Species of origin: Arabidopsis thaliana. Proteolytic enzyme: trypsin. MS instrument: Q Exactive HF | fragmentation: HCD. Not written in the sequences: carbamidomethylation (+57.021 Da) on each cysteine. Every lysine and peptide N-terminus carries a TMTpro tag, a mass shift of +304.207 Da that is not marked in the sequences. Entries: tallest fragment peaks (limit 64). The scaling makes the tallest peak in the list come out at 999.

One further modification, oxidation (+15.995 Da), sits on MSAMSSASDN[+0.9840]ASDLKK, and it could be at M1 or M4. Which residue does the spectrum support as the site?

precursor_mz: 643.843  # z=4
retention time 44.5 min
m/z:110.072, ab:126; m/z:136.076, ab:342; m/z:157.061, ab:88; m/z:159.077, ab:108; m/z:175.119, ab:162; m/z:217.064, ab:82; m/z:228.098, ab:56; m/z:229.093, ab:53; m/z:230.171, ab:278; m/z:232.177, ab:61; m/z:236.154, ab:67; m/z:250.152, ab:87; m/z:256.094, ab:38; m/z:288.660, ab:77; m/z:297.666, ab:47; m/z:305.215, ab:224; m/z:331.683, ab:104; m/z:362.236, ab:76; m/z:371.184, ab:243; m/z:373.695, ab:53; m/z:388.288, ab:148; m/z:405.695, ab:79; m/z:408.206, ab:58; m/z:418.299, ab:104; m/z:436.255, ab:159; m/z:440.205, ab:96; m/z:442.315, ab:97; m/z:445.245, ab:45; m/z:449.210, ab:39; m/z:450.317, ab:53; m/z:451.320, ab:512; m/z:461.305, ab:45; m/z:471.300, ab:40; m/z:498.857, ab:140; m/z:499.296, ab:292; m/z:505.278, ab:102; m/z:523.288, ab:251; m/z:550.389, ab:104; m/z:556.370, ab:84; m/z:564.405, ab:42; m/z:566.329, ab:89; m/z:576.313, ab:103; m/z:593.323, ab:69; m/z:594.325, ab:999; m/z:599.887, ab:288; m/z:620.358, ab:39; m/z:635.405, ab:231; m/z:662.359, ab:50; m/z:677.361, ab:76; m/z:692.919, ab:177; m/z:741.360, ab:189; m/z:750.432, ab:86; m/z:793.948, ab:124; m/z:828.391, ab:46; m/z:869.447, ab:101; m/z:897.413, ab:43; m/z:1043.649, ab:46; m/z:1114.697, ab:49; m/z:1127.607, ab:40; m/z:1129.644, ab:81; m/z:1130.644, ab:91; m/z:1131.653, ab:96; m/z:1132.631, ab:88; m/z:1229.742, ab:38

b1 at 436.255, b2 at 523.288 and b3 at 594.325: consistent with M4, not with M1. The site is M4, that is, MSAM[+15.9949]SSASDN[+0.9840]ASDLKK.

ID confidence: 0.99
Peak annotations: 159.077 = int SA | 305.215 = cleaved tag | 436.255 = b1 | 442.315 = y2^2+ | 451.320 = y1 | 498.857 = y3^2+ | 505.278 = b2-H2O | 523.288 = b2 | 556.370 = y4^2+ | 566.329 = a3 | 576.313 = b3-H2O | 594.325 = b3 | 599.887 = y5^2+ | 635.405 = y6^2+ | 677.361 = b4-CH4SO | 692.919 = y7^2+ | 741.360 = b4 | 750.432 = y8^2+ | 793.948 = y9^2+ | 828.391 = b5 | 897.413 = b6-H2O